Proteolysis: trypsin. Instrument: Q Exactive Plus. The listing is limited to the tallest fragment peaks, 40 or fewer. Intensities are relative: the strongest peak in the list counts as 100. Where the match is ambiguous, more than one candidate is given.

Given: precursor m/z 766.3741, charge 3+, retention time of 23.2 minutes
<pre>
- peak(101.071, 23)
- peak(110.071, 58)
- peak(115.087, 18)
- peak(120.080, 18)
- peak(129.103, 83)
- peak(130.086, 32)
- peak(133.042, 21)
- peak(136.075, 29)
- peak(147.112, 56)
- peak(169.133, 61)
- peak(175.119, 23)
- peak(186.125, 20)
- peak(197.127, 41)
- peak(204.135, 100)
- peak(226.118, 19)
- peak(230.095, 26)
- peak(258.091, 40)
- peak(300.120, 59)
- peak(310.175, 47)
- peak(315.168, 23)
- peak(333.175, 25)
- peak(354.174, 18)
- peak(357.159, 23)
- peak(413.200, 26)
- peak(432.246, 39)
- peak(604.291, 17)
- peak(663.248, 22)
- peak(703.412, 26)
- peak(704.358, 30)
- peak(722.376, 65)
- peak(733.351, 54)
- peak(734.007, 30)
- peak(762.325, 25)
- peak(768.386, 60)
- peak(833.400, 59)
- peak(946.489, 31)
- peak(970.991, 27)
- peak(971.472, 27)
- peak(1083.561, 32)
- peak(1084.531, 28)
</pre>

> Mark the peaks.
immonium Q 101.071; immonium H 110.071; y1-H2O 129.103; y1-NH3 130.086; immonium C(cam) 133.042; immonium Y 136.075; y1 147.112; a2 169.133; y2-H2O 186.125; b2 197.127; y2 204.135; PQ internal 226.118; PC(cam)-CO internal 230.095; PC(cam) internal 258.091; y3-H2O 315.168; y3 333.175; b3 357.159; y4 432.246; y6 604.291; y20+++ 733.351; b7 762.325; y14++ 768.386; y8 833.400; y9 946.489; y18++ 970.991; y10 1083.561

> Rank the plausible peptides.
- VPC(cam)GYNAPQQVHITQGDVEGK: near certain, 99%